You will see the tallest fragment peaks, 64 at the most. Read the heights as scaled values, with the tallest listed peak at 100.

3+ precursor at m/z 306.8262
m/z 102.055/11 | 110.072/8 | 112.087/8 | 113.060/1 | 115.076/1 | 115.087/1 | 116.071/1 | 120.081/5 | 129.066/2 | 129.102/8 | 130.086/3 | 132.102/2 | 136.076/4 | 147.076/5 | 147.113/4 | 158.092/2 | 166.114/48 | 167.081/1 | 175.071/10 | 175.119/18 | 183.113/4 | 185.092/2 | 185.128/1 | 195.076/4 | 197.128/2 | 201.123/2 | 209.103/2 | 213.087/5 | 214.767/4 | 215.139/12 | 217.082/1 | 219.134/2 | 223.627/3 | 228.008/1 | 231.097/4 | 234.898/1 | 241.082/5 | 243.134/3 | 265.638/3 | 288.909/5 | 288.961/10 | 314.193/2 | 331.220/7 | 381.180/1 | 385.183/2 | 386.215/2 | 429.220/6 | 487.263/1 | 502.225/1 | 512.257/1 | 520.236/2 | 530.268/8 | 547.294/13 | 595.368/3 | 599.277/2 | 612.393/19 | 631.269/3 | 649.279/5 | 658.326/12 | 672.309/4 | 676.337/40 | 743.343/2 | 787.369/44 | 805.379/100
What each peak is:
175.119 → y1 +R
331.220 → y2 +R
166.114 → y2²⁺
223.627 → y3²⁺ +D
547.294 → y4 +T
676.337 → y5 +E
805.379 → y6 +E
243.134 → b2 +LE
158.092 → y1-NH3
314.193 → y2-NH3
429.220 → y3-NH3
530.268 → y4-NH3
265.638 → y4-NH3²⁺
658.326 → y5-H2O
787.369 → y6-H2O
215.139 → a2
213.087 → internal ET-H2O
217.082 → internal TD
231.097 → internal ET
502.225 → internal ETDR
102.055 → Imm-E
112.087 → Imm-R-NH3
Assignment: LEETDRR (0.99)
Mass error: +0.1 ppm; Share of listed intensity explained: 70%; Backbone bonds with an ion: 6 of 6; From protein: Glutamine--tRNA ligase (QARS1, P47897); Position in protein: 196-202; Organism: Homo sapiens; Order not shown by the fragments: none

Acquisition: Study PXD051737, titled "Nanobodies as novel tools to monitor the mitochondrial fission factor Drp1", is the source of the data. Organism of origin: Homo sapiens. Recorded for this sample: strain: U2OS; material: cell lysate pull-down (bound fraction); extract: nanotrap immunoprecipitation. Peptides were generated by digestion with trypsin. Instrument: Q Exactive HF. Peaks come from MaxQuant's processed lists, in which most multiply charged fragments are given as 1+.